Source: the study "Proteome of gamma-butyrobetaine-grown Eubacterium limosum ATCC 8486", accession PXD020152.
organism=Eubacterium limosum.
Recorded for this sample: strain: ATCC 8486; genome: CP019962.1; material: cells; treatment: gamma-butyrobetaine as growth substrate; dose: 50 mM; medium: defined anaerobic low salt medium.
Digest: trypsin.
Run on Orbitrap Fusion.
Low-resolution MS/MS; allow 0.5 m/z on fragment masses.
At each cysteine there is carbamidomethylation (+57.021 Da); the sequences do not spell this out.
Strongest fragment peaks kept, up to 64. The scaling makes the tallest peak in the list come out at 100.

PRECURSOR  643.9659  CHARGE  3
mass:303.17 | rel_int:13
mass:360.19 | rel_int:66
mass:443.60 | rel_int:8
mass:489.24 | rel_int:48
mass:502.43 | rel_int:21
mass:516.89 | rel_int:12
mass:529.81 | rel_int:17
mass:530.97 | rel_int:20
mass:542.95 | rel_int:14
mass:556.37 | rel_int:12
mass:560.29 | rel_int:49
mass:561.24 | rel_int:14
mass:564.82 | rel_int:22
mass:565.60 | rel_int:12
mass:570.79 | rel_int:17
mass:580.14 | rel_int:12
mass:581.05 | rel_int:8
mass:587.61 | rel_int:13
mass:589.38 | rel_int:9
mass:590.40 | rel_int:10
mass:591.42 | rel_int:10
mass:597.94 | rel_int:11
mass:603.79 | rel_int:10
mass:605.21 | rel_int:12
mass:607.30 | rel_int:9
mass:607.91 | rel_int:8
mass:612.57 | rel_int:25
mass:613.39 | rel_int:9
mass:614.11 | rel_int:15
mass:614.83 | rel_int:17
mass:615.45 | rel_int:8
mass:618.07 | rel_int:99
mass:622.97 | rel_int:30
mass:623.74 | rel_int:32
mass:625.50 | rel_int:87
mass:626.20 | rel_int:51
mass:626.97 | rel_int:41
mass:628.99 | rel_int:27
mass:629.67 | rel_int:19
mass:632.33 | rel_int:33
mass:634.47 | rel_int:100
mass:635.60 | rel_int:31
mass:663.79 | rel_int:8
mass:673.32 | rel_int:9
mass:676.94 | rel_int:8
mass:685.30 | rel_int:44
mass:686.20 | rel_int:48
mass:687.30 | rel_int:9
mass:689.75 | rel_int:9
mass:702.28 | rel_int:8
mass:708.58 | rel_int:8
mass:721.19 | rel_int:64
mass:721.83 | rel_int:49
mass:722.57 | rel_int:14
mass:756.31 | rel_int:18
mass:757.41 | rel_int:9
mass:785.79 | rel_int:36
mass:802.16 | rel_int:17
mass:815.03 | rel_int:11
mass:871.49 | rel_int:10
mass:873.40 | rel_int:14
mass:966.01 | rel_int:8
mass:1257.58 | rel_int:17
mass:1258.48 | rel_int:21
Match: DAEQQIADGEAELAEGQR (0.99)
Modifications: none
Chemical formula: C77H124N24O34
Calculated mass: 1928.8712 Da
Intensity explained: 34%
Bond coverage: 10 of 17
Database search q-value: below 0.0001
Measured neutral mass: 1928.876 Da
Stretches of unproven order: D1-I6, G9-E10, Q17-R18
Ions assigned: 303.17 is y2 | 360.19 is y3 | 489.24 is y4 | 560.29 is y5 | 561.24 is y5 iso1 | 564.82 is b11^2+ | 623.74 is y12^2+ | 673.32 is y6 | 676.94 is b13-H2O^2+ | 685.30 is b6 | 686.20 is b13^2+ | 721.19 is b14^2+ | 756.31 is b7 | 757.41 is b7 iso1 | 785.79 is b15^2+ | 871.49 is b8 | 873.40 is y8 | 1257.58 is b12